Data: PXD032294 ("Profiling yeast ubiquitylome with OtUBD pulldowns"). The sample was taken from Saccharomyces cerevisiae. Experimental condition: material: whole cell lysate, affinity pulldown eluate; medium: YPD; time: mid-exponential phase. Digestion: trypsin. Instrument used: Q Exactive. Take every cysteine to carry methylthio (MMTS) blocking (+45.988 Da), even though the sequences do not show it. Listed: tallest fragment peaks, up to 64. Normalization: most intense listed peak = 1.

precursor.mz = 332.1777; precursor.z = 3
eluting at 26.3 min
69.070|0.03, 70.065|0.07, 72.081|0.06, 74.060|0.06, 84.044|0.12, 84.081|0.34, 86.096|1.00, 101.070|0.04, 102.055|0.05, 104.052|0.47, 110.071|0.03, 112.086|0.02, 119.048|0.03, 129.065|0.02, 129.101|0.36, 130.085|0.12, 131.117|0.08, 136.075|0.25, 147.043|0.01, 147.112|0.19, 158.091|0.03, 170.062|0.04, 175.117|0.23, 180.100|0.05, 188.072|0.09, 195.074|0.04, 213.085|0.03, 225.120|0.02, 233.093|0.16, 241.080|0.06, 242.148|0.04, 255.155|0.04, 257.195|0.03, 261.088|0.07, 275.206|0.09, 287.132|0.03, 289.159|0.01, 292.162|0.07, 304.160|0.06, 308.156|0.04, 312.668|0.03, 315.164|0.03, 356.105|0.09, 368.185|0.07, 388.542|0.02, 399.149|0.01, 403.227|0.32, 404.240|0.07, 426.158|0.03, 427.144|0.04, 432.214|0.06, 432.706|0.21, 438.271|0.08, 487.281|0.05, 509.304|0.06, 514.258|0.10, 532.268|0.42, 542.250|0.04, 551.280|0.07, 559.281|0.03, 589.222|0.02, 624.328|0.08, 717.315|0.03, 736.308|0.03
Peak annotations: 147.112 = y1 +K | 74.060 = y1^2 | 275.206 = y2 +K | 438.271 = y3 +Y | 509.304 = y4 +A | 255.155 = y4^2 | 624.328 = y5 +D | 312.668 = y5^2 | 242.148 = b2 +LQ | 129.101 = y1-H2O | 130.085 = y1-NH3 | 257.195 = y2-H2O | 368.185 = y6-H2O^2 | 432.214 = y7-H2O^2 | 432.706 = y7-NH3^2 | 225.120 = b2-NH3 | 84.044 = immonium E-H2O | 84.081 = immonium K-NH3 | 86.096 = immonium L/I | 101.070 = immonium Q | 102.055 = immonium E | 136.075 = immonium Y
Shortlist:
1. LQEDAYKK (prob. 0.99)
Modifications: none
Molecular formula: C44H71N11O15
Intensity explained: 51%
Bond coverage: 6 of 7
Organism: Saccharomyces cerevisiae
Order not shown by the fragments: L1-Q2